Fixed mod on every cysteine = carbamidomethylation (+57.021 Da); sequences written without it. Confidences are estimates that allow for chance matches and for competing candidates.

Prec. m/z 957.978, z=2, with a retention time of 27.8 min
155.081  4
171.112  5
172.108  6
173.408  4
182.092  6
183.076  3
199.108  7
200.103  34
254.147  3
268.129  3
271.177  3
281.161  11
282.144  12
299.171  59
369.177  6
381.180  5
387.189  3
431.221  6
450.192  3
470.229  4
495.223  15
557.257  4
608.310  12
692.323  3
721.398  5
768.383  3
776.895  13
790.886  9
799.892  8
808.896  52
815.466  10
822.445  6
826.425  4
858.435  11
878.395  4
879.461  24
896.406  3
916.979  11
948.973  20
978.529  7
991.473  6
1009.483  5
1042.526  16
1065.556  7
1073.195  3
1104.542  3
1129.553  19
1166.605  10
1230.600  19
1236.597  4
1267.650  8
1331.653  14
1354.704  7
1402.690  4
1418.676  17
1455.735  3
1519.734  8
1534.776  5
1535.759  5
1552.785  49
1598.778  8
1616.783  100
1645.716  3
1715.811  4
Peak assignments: 381.180 -> y3 +SM[Oxidation]K; 495.223 -> y4 +N; 608.310 -> y5 +I; 721.398 -> y6 +I; 822.445 -> y7 +T; 879.461 -> y8 +G; 1042.526 -> y9 +Y; 1129.553 -> y10 +S; 1230.600 -> y11 +T; 1331.653 -> y12 +T; 1418.676 -> y13 +S; 1519.734 -> y14 +T; 1616.783 -> y15 +P; 808.896 -> y15^2; 858.435 -> y16^2 +V; 200.103 -> b2 +QA; 299.171 -> b3 +V; 1534.776 -> b15; 815.466 -> y8-CH4SO; 978.529 -> y9-CH4SO; 1065.556 -> y10-CH4SO; 1166.605 -> y11-CH4SO; 1267.650 -> y12-CH4SO; 1455.735 -> y14-CH4SO; 1552.785 -> y15-CH4SO; 1598.778 -> y15-H2O; 776.895 -> y15-CH4SO^2; 799.892 -> y15-H2O^2; 826.425 -> y16-CH4SO^2; 182.092 -> b2-H2O; 183.076 -> b2-NH3; 281.161 -> b3-H2O; 282.144 -> b3-NH3; 768.383 -> b8-H2O; 172.108 -> a2; 271.177 -> a3; 948.973 -> precursor-H2O^2; 171.112 -> internal AV; 199.108 -> internal PT; 387.189 -> internal PTST
Call: QAVPTSTTSYGTIINSM[Oxidation]K (very high, 99%)
Mods: oxidation on M17
Monoisotopic mass: 1913.9404 Da
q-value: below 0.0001
Source protein: Leucine-specific-binding protein (livK, A0A0D8FQH3)
Neutral mass: 1913.941 Da
Cleavage: one end was not made by the enzyme

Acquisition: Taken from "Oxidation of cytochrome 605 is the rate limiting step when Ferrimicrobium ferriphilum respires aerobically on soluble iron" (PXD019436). This one is from Ferrimicrobium acidiphilum DSM 19497. Experimental condition: strain: DSM 19497; material: cells. Digestion was done with trypsin. Instrument: Orbitrap Fusion, HCD.